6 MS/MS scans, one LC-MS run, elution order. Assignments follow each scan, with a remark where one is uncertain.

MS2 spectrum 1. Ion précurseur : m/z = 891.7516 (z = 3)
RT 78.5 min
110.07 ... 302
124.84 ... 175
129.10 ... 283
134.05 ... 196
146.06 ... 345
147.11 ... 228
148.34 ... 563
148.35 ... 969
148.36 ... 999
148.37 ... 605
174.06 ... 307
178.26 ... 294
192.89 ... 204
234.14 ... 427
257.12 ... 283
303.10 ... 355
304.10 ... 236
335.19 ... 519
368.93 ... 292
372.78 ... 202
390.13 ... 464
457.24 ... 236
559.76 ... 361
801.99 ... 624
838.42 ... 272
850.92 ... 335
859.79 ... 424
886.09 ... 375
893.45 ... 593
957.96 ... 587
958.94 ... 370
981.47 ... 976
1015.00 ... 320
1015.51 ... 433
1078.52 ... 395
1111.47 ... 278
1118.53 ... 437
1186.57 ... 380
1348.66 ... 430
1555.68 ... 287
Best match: [+42.0106]-MESQQLSQHSPIFHGSAC[+71.0371]ASVTSK, good, 90%
Ion assignments: y1 = 147.11; y2 = 234.14; y3 = 335.19; y10 = 981.47; y11 = 1118.53; y11^2 = 559.76; y18^2 = 957.96; y20^2 = 1078.52; b1 = 174.06; b2 = 303.10; b3 = 390.13; b9 = 1111.47; y1-18 = 129.10; a1 = 146.06; prec-17^3 = 886.09; imm(H) = 110.07

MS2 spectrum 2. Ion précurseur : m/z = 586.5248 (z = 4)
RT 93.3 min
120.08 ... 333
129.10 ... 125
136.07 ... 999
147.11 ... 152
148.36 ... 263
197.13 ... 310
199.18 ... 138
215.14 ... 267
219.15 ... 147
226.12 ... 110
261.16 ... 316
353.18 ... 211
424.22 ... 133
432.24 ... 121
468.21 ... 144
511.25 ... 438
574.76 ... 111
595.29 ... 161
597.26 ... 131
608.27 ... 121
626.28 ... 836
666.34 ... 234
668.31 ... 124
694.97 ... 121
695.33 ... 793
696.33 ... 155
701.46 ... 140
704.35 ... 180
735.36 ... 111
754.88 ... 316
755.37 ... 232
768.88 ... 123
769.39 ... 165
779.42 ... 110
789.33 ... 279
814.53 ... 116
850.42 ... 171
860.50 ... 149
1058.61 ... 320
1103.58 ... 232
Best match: ELQDEAIKHIDDFYDSYNK, good, 90%
PTMs: none
Error: -0.1 ppm
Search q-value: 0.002
Ion assignments: y1 = 147.11; y2 = 261.16; y3 = 424.22; y4 = 511.25; y5 = 626.28; y6 = 789.33; b12^2 = 704.35; y1-18 = 129.10; y5-18 = 608.27; b3-18 = 353.18; b4-18 = 468.21; b5-18 = 597.26; b12-18^2 = 695.33; b13-18^2 = 768.88; a2 = 215.14; imm(F) = 120.08; imm(Y) = 136.07; b13-18^2 isotope = 769.39

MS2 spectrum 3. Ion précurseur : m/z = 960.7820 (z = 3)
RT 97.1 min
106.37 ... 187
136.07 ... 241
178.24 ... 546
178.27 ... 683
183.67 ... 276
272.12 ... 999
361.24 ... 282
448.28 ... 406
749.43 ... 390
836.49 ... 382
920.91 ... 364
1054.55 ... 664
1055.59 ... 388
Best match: DGVLDSVTDQDSKDSTYSMSSTLSLTK, tentative, 60%
Ion assignments: y3 = 361.24; y4 = 448.28; y7 = 749.43; y8 = 836.49; y10 = 1054.55; b3 = 272.12; imm(Y) = 136.07

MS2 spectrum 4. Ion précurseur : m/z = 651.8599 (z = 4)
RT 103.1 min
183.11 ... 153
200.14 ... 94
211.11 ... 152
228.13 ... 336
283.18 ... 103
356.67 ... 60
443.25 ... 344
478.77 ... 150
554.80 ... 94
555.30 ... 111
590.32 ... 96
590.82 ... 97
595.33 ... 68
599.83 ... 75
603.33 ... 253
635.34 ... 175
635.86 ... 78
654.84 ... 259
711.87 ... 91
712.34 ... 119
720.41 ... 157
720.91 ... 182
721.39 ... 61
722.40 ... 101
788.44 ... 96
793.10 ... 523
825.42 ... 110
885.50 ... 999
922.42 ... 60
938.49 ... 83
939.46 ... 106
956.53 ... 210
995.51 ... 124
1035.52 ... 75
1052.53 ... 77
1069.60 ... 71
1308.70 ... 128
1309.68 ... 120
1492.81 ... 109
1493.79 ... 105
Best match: INPDDRIDILGLAELAPGKPVTMR, firm, 99%
PTMs: none
Error: -0.0 ppm
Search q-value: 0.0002
Ion assignments: y5 = 603.33; y7 = 788.44; y8 = 885.50; y8^2 = 443.25; y9 = 956.53; y9^2 = 478.77; y10 = 1069.60; y11^2 = 599.83; y12^2 = 635.34; y14^2 = 720.41; y20^3 = 722.40; y22^3 = 793.10; b2 = 228.13; b8 = 939.46; b9 = 1052.53; y11-18^2 = 590.82; b2-17 = 211.11; b8-17 = 922.42; b9-17 = 1035.52; a2 = 200.14; int PGK = 283.18; y14^2 isotope = 720.91

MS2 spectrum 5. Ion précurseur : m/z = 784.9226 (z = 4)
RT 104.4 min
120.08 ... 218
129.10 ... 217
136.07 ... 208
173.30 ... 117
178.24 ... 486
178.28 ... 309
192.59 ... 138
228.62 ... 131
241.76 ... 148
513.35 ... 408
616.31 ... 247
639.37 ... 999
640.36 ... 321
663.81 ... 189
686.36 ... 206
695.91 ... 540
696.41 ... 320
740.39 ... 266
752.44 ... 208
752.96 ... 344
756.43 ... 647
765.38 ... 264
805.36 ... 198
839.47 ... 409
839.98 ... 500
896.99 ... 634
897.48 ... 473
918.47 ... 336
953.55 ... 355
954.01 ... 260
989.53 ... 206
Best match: KDGSASGTTLLEALDC[+71.0371]ILPPTRPTDKPLR, good, 90%
Ion assignments: y4 = 513.35; y11^2 = 639.37; y12^2 = 695.91; y14^2 = 839.47; y15^2 = 896.99; b9 = 805.36; b10 = 918.47; b13^2 = 616.31

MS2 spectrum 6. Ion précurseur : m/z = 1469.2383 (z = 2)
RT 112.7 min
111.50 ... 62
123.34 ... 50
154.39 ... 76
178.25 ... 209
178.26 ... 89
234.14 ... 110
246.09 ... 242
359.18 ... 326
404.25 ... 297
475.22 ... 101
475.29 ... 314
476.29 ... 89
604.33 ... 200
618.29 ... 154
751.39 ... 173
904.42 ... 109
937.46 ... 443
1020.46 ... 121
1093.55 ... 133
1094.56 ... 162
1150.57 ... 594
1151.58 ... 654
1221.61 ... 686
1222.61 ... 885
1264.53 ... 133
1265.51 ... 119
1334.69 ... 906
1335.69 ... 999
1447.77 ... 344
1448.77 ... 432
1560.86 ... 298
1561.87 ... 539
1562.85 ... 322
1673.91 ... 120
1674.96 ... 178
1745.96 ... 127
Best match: NMITGTSQADC[+71.0371]AILIIAGGVGEFEAGISK, good, 90%
Ion assignments: y2 = 234.14; y4 = 404.25; y5 = 475.29; y6 = 604.33; y7 = 751.39; y9 = 937.46; y11 = 1093.55; y12 = 1150.57; y13 = 1221.61; y14 = 1334.69; y15 = 1447.77; y16 = 1560.86; b2 = 246.09; b3 = 359.18; b6 = 618.29; b9 = 904.42; b12 = 1264.53; y23-18^2 = 1151.58; y11 isotope = 1094.56; y13 isotope = 1222.61; y14 isotope = 1335.69; y15 isotope = 1448.77; y16 isotope = 1561.87

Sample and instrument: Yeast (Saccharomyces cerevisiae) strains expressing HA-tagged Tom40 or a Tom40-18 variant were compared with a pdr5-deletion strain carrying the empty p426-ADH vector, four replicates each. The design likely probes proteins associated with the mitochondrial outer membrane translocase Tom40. Conditions of this sample: organism: Saccharomyces cerevisiae. enzyme=trypsin. Method used for fragmentation: HCD.